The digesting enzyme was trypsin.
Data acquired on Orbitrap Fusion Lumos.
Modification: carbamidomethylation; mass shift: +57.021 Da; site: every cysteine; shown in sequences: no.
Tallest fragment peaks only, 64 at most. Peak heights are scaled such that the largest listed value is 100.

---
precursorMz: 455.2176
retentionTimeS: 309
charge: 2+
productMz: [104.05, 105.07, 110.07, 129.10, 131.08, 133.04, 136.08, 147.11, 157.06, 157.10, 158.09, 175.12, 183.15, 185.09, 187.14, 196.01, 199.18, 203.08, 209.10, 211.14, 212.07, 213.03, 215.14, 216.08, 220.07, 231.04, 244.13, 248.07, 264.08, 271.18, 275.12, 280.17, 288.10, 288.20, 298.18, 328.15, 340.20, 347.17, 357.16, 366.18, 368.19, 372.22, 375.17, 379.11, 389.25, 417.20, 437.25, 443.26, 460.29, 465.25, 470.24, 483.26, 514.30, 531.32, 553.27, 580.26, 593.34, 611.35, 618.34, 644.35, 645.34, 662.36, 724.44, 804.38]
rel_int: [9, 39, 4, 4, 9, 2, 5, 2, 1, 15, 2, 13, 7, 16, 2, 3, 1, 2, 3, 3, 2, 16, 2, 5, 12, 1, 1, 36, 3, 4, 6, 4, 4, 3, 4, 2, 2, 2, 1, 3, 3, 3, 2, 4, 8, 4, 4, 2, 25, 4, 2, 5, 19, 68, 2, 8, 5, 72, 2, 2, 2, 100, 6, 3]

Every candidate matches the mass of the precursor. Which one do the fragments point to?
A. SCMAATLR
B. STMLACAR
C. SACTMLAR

A fits best.

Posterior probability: 0.99
Peaks accounted for: 175.12 is y1; 288.20 is y2; 389.25 is y3; 460.29 is y4; 531.32 is y5; 662.36 is y6; 248.07 is b2; 379.11 is b3; 158.09 is y1-17; 271.18 is y2-17; 372.22 is y3-17; 443.26 is y4-17; 514.30 is y5-17; 644.35 is y6-18; 645.34 is y6-17; 804.38 is y7-18; 220.07 is a2; 187.14 is internal TL-28; 203.08 is internal MA; 215.14 is internal TL; 244.13 is internal AAT; 375.17 is internal MAAT; 104.05 is imm M; 133.04 is imm C(cam)